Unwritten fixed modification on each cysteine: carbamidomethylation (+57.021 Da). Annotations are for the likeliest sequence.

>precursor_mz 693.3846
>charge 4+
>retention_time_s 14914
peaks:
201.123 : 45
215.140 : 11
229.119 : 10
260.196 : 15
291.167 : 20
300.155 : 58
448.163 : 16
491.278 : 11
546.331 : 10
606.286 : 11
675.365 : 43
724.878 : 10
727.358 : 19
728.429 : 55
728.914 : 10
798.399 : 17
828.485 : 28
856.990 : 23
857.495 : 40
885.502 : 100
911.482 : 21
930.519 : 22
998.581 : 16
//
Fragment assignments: 201.12: internal-SL, 215.14: internal-LT, 229.12: internal-LD, 260.20: y2, 300.16: b3, 491.28: y9-NH3++, 546.33: y5, 675.37: y6, 727.36: b7, 728.43: y13++, 828.49: y15++, 856.99: y16++, 857.50: y16++ M+1, 885.50: y8, 911.48: b9, 930.52: y17++, 998.58: y9
ID: ALDLQADLAFGSLTLDKLPIESAQLK
ID confidence: probable
Competing matches: none
Modified residues: none
Molecular formula: C125H208N30O40
Error: -2.6 ppm
Explained intensity: 86%
From protein: AsmA domain-containing protein (PP_0287, Q88R47)
Location: 455-480
Precursor neutral mass: 2769.509 Da
Order not shown by the fragments: A1-D3, L4-D7, L8-A9, S12-L13, T14-K17, P19-I20, S22-Q24, L25-K26

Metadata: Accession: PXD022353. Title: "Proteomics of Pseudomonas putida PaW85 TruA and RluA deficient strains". Taxonomy: Pseudomonas putida KT2440. Conditions of this sample: strain: PaW85 (KT2440 isogenic); material: whole cells; genotype: wild type; medium: M9 glucose + casamino acids; time: mid-log phase. Protein cleavage by trypsin. Instrument for these spectra: LTQ Orbitrap XL.